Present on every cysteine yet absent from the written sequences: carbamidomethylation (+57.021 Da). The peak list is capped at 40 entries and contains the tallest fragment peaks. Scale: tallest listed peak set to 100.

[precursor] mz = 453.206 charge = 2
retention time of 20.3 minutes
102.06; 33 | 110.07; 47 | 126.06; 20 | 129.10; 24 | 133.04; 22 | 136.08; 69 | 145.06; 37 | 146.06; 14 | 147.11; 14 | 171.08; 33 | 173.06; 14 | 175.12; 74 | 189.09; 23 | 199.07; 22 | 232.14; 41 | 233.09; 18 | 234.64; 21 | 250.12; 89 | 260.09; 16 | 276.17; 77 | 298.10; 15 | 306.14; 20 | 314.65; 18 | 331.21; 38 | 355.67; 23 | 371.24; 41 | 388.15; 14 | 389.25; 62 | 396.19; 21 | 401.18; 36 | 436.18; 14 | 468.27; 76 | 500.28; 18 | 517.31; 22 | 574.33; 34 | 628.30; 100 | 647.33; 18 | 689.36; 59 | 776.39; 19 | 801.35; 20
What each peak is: 628.30 is y5, 250.12 is a2, 468.27 is y4, 175.12 is y1, 136.08 is Imm-Y, 110.07 is Imm-H, 232.14 is y2, 331.21 is y3, 133.04 is Imm-C(cam), 234.64 is y4^2, 396.19 is y6^2, 306.14 is y5-NH3^2, 314.65 is y5^2, 298.10 is internal CH
Top hit: NYCHVGR
Conf.: almost certain
Modifications: only the fixed ones
Intensity explained: 47%
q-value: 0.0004
Protein match: Large ribosomal subunit protein uL13 (RpL13A, Q5UAS5)
Species: Bombyx mori
Order taken from the database: none

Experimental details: The sample is from Bombyx mori. Recorded for this sample: material: whole animal; time: pupa, day 3 post-pupation; stage: pupa. Enzymatic digestion was performed using trypsin. The fragmentation method was HCD, and the measurements were made on Orbitrap Exploris 480.